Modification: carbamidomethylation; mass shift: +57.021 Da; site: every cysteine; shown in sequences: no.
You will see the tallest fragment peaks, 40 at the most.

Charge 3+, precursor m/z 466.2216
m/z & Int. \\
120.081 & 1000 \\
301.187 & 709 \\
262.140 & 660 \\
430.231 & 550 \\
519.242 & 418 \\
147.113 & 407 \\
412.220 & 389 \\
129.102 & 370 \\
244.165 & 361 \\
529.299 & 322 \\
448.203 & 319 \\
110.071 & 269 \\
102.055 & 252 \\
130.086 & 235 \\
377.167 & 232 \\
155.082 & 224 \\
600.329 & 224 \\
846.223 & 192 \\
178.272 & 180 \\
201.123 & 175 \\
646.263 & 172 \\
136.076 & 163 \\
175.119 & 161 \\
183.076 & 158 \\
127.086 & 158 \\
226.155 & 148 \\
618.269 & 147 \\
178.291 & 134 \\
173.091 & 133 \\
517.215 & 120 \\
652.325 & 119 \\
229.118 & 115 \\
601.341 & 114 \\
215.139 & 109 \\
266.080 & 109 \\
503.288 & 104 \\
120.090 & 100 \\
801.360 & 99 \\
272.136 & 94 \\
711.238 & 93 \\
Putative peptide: RDMNEVETQFK (prob. 0.99)
Modifications: none
Theoretical neutral mass: 1395.6453 Da
Intensity explained: 29%
Cleavages seen: 5 of 10
Protein: Endoplasmic reticulum aminopeptidase 1 (ERAP1, Q9NZ08)
Protein positions: 690-700
Protein's organism: Homo sapiens
Peak identities: 102.055 = imm(E), 120.081 = imm(F), 129.102 = y1-H2O, 130.086 = y1-NH3, 147.113 = y1, 272.136 = b2, 517.215 = b4, 618.269 = a5, 646.263 = b5, 652.325 = y5

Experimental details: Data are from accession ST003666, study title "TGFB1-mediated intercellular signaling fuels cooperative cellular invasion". Source species: Homo sapiens. The study asks how leader and follower cell subpopulations, isolated from a collectively invading cancer cell population by image-guided selection (SaGA), communicate during cooperative invasion. Conditioned media from the two subpopulations were compared by label-free proteomics to define differences in their secreted proteins. Protease: trypsin. The peptide ions were fragmented by HCD; the mass spectrometer was Thermo Orbitrap Fusion Lumos Tribrid.